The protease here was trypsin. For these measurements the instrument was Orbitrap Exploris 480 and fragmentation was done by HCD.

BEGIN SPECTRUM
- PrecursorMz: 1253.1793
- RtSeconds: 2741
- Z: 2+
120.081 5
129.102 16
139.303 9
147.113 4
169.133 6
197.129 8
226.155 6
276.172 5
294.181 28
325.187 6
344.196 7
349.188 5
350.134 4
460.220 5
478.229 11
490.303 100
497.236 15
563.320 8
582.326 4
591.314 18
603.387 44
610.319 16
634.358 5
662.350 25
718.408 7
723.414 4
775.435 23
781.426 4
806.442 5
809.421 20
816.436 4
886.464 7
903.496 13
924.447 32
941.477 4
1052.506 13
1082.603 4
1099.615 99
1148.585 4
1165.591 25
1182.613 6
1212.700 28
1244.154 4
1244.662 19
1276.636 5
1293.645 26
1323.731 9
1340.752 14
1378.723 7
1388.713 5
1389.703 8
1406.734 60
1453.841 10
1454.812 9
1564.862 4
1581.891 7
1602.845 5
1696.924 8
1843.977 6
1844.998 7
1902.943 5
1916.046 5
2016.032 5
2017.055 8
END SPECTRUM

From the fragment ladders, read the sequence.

The uncharged mass of the precursor at m/z 1253.1793 (2+) is 2504.344 Da.

y ladder, starting at 19.018 for water plus a proton, read from the C-terminus:
y1 147.113: +128.095 = K
y2 294.181: +147.068 = F
y4 490.303: +196.122 = possibly P + V
y5 603.387: +113.084 = L/I
y6 718.408: +115.021 = D
y7 775.435: +57.027 = G
y8 903.496: +128.061 = Q
y10 1099.615: +196.119 = possibly P + V
y11 1212.700: +113.085 = L/I
y12 1340.752: +128.052 = Q
y13 1453.841: +113.089 = L/I
y14 1581.891: +128.050 = Q
y15 1696.924: +115.033 = D
Taking the last y ion from MH+ leaves 808.43 = an unread stretch

The b ladder begins at 1.007 (a proton) and is read from the N-terminus:
b? 349.188: +348.181 = an unread stretch
b? 478.229: +129.041 = E
b? 591.314: +113.085 = L/I
b? 662.350: +71.036 = A
b? 809.421: +147.071 = F
b? 924.447: +115.026 = D
b? 1052.506: +128.059 = Q
b? 1165.591: +113.085 = L/I
b? 1293.645: +128.054 = Q
b? 1406.734: +113.089 = L/I
b? 1602.845: +196.111 = possibly P + V
b? 1902.943: +300.098 = an unread stretch
b? 2016.032: +113.089 = L/I

Partial sequence: [348.181 Da]ELAFDQLQL[196.111 Da]QGDL[196.122 Da]FK. L is written for L/I.

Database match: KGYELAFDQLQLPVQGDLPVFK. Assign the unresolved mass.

348.181 Da is KGY, whose residues add up to 348.180.
196.111 Da is PV, whose residues add up to 196.121.
196.122 Da is PV, whose residues add up to 196.121.
Peptide mass: 2504.332 Da (calculated).

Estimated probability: 0.99
Matched peaks: y1 = 147.113, y2 = 294.181, y4 = 490.303, y5 = 603.387, y6 = 718.408, y7 = 775.435, y8 = 903.496, y10 = 1099.615, y11 = 1212.700, y12 = 1340.752, y13 = 1453.841, y14 = 1581.891, y15 = 1696.924, b3 = 349.188, b4 = 478.229, b5 = 591.314, b6 = 662.350, b7 = 809.421, b8 = 924.447, b9 = 1052.506, b10 = 1165.591, b11 = 1293.645, b12 = 1406.734, b14 = 1602.845, b17 = 1902.943, b18 = 2016.032, y1-H2O = 129.102, y2-H2O = 276.172, y8-NH3 = 886.464, y12-NH3 = 1323.731, y14-NH3 = 1564.862, b4-H2O = 460.220, b12-H2O = 1388.713, b12-NH3 = 1389.703, a5 = 563.320, a6 = 634.358, a7 = 781.426, precursor-NH3++ = 1244.662, int PV-CO = 169.133, int PV = 197.129, int PVQ = 325.187, int PVF = 344.196, int GYE = 350.134, int PVQGD = 497.236, int PVQGDL = 610.319, imm(F) = 120.081